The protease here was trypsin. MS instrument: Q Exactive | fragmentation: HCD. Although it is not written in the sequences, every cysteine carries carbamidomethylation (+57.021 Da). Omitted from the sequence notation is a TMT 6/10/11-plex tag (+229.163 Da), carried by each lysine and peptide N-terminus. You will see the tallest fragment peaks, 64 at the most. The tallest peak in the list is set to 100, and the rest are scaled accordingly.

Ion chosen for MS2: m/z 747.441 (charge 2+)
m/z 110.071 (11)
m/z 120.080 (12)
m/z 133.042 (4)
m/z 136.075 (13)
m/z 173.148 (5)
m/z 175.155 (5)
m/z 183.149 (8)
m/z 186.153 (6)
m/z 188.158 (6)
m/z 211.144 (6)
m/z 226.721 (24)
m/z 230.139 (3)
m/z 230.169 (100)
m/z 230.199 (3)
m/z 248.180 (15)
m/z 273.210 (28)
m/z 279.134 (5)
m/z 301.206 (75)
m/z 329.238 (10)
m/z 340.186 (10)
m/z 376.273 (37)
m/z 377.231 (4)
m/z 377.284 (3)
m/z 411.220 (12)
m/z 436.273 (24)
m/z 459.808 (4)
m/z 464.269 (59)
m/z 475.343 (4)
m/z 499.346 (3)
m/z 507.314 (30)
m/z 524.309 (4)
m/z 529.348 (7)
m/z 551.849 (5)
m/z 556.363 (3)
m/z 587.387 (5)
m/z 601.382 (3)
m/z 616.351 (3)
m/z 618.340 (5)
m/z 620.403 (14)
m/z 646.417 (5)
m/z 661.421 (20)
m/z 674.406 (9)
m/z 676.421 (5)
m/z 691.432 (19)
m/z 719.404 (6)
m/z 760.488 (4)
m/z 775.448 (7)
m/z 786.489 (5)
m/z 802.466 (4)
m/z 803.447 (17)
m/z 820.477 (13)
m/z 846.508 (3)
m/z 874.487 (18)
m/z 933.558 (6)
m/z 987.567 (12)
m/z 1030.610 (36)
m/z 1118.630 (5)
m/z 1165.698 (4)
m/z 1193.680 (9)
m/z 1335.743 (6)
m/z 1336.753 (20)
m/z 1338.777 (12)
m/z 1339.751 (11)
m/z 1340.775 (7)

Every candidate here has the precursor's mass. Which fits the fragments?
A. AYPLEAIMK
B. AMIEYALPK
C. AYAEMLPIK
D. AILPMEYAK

Final answer: A, AYPLEAIMK.

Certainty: 99%
Annotated peaks:
  136.075 Imm-Y
  183.149 int. PL-CO
  211.144 int. PL
  230.169 tag ion
  273.210 a1
  301.206 b1
  340.186 int. PLE
  376.273 y1
  411.220 int. PLEA
  436.273 a2
  464.269 b2
  507.314 y2
  524.309 int. PLEAI
  620.403 y3
  646.417 a4
  674.406 b4
  691.432 y4
  775.448 a5
  802.466 y5-H2O
  803.447 b5
  820.477 y5
  874.487 b6
  933.558 y6
  987.567 b7
  1030.610 y7
  1193.680 y8